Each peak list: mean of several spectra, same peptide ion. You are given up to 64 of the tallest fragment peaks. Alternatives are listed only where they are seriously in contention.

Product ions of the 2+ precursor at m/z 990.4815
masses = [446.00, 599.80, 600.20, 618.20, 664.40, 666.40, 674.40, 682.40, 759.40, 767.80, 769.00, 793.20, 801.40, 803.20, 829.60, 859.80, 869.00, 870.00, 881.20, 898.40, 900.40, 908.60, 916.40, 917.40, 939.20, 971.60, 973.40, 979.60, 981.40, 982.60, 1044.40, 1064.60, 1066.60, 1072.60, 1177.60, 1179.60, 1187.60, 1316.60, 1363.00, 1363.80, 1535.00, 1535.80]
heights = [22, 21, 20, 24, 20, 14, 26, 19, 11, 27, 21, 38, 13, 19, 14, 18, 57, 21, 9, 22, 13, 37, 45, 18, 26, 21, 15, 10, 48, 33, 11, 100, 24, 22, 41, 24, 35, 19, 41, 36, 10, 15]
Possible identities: {"AGDSDGDGKIGVDEFASLVK": "99%"}
Mods: none
Monoisotopic mass: 1978.9484 Da
Identified fragments: b5 or y4 = 446.00, b7-H2O = 600.20, b7 = 618.20, y6 = 664.40, b16^2 or y15^2 = 767.80, y7 = 793.20, b9 = 803.20, y17^2 = 869.00, b10-H2O = 898.40, y8 = 908.60, b10 = 916.40, b10+i = 917.40, b11 = 973.40, parent-H2O^2 = 981.40, y10 = 1064.60, b12 = 1072.60, y11 = 1177.60, b13 = 1187.60, b14 = 1316.60, y13 = 1363.00, y13+i = 1363.80, y15 = 1535.00

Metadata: Species: Danio rerio. The method of fragmentation was CID. Fragment tolerance: 0.5 m/z.